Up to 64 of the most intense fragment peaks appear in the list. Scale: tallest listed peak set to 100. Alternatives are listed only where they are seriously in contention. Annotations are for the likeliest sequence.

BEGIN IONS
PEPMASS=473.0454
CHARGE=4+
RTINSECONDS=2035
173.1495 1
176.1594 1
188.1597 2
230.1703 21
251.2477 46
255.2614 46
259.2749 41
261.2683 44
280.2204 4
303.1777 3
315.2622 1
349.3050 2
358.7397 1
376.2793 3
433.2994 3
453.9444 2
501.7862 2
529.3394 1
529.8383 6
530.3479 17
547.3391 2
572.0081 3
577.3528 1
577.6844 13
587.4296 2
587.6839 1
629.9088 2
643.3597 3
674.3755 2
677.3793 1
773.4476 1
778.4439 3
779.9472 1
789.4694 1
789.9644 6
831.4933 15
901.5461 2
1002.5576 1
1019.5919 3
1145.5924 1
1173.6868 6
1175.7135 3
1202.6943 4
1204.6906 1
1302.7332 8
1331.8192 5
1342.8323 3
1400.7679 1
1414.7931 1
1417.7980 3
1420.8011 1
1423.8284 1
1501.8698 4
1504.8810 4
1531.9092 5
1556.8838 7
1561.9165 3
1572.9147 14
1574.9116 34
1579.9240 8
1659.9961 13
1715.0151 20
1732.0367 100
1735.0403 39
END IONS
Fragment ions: 230.17 is tag ion | 358.74 is b2^2 | 376.28 is y1 | 433.30 is y2 | 453.94 is b6^3 | 501.79 is b5^2 | 529.84 is y6^2 | 530.35 is y3 | 587.43 is b1 | 643.36 is y8-NH3^2 | 831.49 is b3 | 1002.56 is b5 | 1173.69 is y7 | 1302.73 is y8
Top hit: [TMT6plex]-K[TMT6plex]EDGNK[TMT6plex]PGK[TMT6plex]
Reliability: fairly high
Molecular formula: C72[13C]16H149N17[15N]4O23 | Theoretical neutral mass: 1888.1553 Da | Precursor error: -1.5 ppm | Matched intensity: 15% | Cleavages seen: 7 of 8 | Taxon: Staphylococcus aureus | Neutral mass: 1888.152 Da | Peptide ends: one end was not made by the enzyme | Residues whose order the peaks leave open: G4-N5

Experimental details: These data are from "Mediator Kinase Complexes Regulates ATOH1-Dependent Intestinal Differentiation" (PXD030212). The specimen is from Mus musculus. Organoids lysed in NTEN buffer with protease/phosphatase inhibitors; immunoprecipitation with MED1, MED12, ARID1A or IgG on Protein A/G Dynabeads; TMT isobaric labelling; MS2 acquisition on Orbitrap Exploris 480. Recorded for this sample: material: small intestinal organoids. The proteins were cleaved with trypsin. Instrument for these spectra: Orbitrap Exploris 480.